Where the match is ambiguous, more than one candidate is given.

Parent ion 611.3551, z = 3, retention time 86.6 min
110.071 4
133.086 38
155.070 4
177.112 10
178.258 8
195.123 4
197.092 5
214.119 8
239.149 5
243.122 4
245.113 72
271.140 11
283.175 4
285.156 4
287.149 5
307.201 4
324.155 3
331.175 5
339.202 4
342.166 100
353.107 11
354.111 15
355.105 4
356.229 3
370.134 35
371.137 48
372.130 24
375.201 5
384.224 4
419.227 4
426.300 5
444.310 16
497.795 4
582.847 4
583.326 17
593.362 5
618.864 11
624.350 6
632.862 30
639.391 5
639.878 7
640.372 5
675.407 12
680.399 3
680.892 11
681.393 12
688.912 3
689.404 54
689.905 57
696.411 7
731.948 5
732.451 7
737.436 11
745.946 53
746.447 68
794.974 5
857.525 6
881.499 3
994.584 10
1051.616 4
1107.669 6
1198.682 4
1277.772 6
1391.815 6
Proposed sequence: VNGILHFIDRVLLPPE [confident, 99%]
Modifications: none
Elemental formula: C86H138N22O22
Protein's organism: Homo sapiens
Neutral mass: 1831.043 Da
Order not shown by the fragments: V1-N2, L5-H6, I8-R10, P15-E16
Ion assignments:
110.071 4 imm(H)
133.086 38 ?
155.070 4 ?
177.112 10 ?
178.258 8 ?
195.123 4 ?
197.092 5 b2-NH3
214.119 8 b2
239.149 5 ?
243.122 4 ?
245.113 72 y2
271.140 11 b3
283.175 4 ?
285.156 4 NGI internal
287.149 5 ?
307.201 4 ?
324.155 3 y3-H2O
331.175 5 ?
339.202 4 ?
342.166 100 y3
353.107 11 ?
354.111 15 ?
355.105 4 ?
356.229 3 a4
370.134 35 ?
371.137 48 ?
372.130 24 ?
375.201 5 ?
384.224 4 b4
419.227 4 ?
426.300 5 ?
444.310 16 ?
497.795 4 ?
582.847 4 ?
583.326 17 b10 2+
593.362 5 ?
618.864 11 ?
624.350 6 b11-NH3 2+
632.862 30 b11 2+
639.391 5 ?
639.878 7 ?
640.372 5 ?
675.407 12 ?
680.399 3 b12-H2O 2+
680.892 11 b12-NH3 2+
681.393 12 b12-NH3 2+ isotope
688.912 3 ?
689.404 54 b12 2+
689.905 57 b12 2+ isotope
696.411 7 ?
731.948 5 ?
732.451 7 ?
737.436 11 b13-NH3 2+
745.946 53 b13 2+
746.447 68 b13 2+ isotope
794.974 5 ?
857.525 6 ?
881.499 3 ?
994.584 10 ?
1051.616 4 y9
1107.669 6 ?
1198.682 4 y10
1277.772 6 ?
1391.815 6 ?

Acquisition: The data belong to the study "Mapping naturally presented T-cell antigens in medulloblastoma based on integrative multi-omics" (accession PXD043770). This one is from Homo sapiens. Tissue lysed in CHAPS buffer; HLA-I (W6/32) and HLA-II (Tü39/L243) immunoaffinity purification, TFA elution, ultrafiltration; some ZipTip C18 desalted, others direct injection; label-free DDA on Orbitrap Fusion Lumos. Sample conditions: material: brain tumor tissue; clinical group: medulloblastoma; extract: HLA class II immunoprecipitation (Tü39 and L243). No protease step here; the peptides were measured undigested. Fragmentation by HCD; spectra measured on Orbitrap Fusion Lumos.